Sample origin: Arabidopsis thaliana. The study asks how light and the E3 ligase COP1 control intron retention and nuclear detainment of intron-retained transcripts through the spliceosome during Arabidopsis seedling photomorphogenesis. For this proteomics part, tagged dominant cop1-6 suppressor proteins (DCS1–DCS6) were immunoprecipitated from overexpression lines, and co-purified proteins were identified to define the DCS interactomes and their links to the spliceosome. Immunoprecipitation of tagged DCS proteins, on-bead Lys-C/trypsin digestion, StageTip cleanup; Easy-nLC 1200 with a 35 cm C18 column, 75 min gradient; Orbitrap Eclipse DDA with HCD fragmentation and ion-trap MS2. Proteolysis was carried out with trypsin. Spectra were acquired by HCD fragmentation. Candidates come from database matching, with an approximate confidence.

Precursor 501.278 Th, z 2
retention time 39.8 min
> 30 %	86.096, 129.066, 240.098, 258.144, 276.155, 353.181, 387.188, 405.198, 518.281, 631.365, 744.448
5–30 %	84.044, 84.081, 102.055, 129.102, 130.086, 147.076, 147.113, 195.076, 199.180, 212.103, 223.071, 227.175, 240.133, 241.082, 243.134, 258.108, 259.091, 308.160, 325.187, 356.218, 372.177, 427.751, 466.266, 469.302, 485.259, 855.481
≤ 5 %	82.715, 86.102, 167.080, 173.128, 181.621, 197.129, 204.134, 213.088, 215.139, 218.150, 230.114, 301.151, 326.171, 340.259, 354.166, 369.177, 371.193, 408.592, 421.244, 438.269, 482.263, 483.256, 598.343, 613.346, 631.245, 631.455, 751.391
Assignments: [(147.113, "y1"), (276.155, "y2"), (518.281, "y4"), (631.365, "y5"), (744.448, "y6"), (258.108, "b2"), (371.193, "b3"), (129.102, "y1-18"), (130.086, "y1-17"), (258.144, "y2-18"), (855.481, "y7-18"), (240.098, "b2-18"), (241.082, "b2-17"), (353.181, "b3-18"), (354.166, "b3-17"), (466.266, "b4-18"), (230.114, "a2"), (199.180, "int(LL-28)"), (215.139, "int(EL-28)"), (227.175, "int(LL)"), (243.134, "int(EL)"), (356.218, "int(ELL)"), (372.177, "int(EIE)"), (469.302, "int(LLEI)"), (485.259, "int(ELLE)"), (84.044, "E-18 immonium"), (84.081, "K-17 immonium"), (86.096, "L/I immonium"), (102.055, "E immonium")]
Match: QELLEIEK - 75%; else QELLIEEK - 25%
Two adjacent residues could be the other way round.
Observed mass: 1000.541 Da